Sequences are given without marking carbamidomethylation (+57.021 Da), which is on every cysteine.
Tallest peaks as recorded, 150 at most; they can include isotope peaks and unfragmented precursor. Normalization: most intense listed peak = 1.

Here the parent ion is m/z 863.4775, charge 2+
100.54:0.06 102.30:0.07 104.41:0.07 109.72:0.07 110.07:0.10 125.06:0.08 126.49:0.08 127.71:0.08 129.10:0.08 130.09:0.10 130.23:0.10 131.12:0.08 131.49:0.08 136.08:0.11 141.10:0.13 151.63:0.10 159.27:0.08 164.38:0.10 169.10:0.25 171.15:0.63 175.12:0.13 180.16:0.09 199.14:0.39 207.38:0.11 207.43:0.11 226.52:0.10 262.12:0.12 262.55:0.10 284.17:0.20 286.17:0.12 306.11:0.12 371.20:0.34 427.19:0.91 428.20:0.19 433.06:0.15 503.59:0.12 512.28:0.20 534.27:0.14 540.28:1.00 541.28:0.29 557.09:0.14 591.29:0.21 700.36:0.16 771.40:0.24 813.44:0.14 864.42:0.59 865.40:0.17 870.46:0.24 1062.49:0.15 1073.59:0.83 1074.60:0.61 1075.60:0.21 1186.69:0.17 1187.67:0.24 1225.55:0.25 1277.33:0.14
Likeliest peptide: (+26)-AASGNIIPSSTGAAKAVGK (tentative, 40%); or anything else (tentative, 60%)
Precursor neutral mass: 1724.940 Da
Annotated peaks: [(129.10, "y1-H2O"), (130.09, "y1-NH3"), (141.10, "a2"), (169.10, "b2"), (286.17, "y3-NH3"), (427.19, "b5"), (428.20, "b5 M+1"), (512.28, "a6"), (540.28, "b6"), (541.28, "b6 M+1"), (1073.59, "y12"), (1074.60, "y12 M+1"), (1075.60, "y12 M+2"), (1186.69, "y13")]

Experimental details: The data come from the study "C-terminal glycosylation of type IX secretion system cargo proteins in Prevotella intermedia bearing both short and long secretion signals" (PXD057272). The biological source of the sample is Prevotella intermedia ATCC 25611 = DSM 20706. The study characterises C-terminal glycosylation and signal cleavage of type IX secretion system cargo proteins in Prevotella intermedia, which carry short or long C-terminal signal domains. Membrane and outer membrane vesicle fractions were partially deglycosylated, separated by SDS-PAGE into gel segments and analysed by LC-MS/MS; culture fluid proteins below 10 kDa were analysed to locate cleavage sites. Experimental condition: strain: ATCC 25611; medium: brain-heart infusion and tryptic soy broth with hemin, vitamin K and cysteine; time: 24 h growth. Digestion of the proteins employed trypsin. Data were collected on Orbitrap Fusion Lumos.